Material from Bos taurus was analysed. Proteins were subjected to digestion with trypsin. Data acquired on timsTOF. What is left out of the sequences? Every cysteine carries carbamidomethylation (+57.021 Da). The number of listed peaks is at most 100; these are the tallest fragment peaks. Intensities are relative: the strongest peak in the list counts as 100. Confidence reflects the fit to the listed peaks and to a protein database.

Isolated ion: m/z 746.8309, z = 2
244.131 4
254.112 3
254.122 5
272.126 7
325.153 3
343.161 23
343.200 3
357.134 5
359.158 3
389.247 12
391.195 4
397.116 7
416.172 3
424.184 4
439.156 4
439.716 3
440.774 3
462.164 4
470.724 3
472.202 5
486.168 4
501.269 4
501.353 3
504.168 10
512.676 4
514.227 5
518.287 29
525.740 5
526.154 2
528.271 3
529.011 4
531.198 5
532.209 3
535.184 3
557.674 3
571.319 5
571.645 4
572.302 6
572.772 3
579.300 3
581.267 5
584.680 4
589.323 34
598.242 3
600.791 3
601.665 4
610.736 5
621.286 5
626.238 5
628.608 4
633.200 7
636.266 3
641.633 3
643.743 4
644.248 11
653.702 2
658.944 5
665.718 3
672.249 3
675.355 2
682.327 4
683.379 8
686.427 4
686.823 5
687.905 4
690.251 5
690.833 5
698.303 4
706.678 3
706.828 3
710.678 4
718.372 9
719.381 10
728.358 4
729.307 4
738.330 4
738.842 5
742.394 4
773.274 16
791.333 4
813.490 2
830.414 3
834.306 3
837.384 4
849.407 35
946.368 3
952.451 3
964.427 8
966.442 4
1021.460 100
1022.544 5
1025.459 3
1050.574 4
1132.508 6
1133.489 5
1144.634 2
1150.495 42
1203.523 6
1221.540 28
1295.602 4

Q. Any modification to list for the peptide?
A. Yes, the peptide is modified: acetylation on the N-terminus.

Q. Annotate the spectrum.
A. 389.247 [y3+ +LTR] | 518.287 [y4+ +E] | 589.323 [y5+ +A] | 718.372 [y6+ +E] | 849.407 [y7+ +M] | 964.427 [y8+ +D] | 1021.460 [y9+ +G] | 1150.495 [y10+ +E] | 1221.540 [y11+ +A] | 272.126 [b3+ +[Acetyl]-ASA] | 343.161 [b4+ +A] | 472.202 [b5+ +E] | 644.248 [b7+ +GD] | 501.269 [y4-NH3+] | 571.319 [y5-H2O+] | 572.302 [y5-NH3+] | 1132.508 [y10-H2O+] | 1133.489 [y10-NH3+] | 1203.523 [y11-H2O+] | 254.112 [b3-H2O+] | 325.153 [b4-H2O+] | 626.238 [b7-H2O+] | 244.131 [a3+] | 738.330 [parent-NH3++]

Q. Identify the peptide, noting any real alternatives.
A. [Acetyl]-ASAAEGDMEAELTR, confident

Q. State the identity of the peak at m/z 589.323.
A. m/z 589.323 is due to y5+, that is, the last 5 residues (AELTR), charge 1+.

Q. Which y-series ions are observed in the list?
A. y3, y4, y5, y6, y7, y8, y9, y10 and y11.

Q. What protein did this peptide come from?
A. Lysophospholipid acyltransferase 5 (LPCAT3, Q3SZL3), residues 2 to 15.